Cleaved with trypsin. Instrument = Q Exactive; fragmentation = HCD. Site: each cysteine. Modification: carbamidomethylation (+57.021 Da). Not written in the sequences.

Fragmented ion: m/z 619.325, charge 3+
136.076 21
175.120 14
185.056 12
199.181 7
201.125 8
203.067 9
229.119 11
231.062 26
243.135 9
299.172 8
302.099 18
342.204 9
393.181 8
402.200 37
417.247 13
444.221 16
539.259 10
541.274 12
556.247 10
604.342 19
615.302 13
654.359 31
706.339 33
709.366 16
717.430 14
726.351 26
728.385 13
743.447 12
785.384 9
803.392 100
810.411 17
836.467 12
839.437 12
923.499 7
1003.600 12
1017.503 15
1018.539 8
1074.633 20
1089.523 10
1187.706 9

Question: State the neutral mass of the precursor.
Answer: Evaluating 3 × (m/z − 1.00728) gives 1854.953 Da.

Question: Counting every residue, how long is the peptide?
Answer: Number of residues: 16.

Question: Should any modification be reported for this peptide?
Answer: No, none.

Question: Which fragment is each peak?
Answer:
mz,ion
393.181,y3
556.247,y4
726.351,y6
839.437,y7
1089.523,y9
444.221,b4
541.274,b5
654.359,b6
836.467,b8-H2O
136.076,Y immonium

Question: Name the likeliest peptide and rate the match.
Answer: ARTDPLISYLGLYMDK - firm
Likely also present: GSDIELILDVPSSDLER [z=3] - y1 175.120, y3 417.247, b6 615.302, y6 706.339, b7 728.385, y7 803.392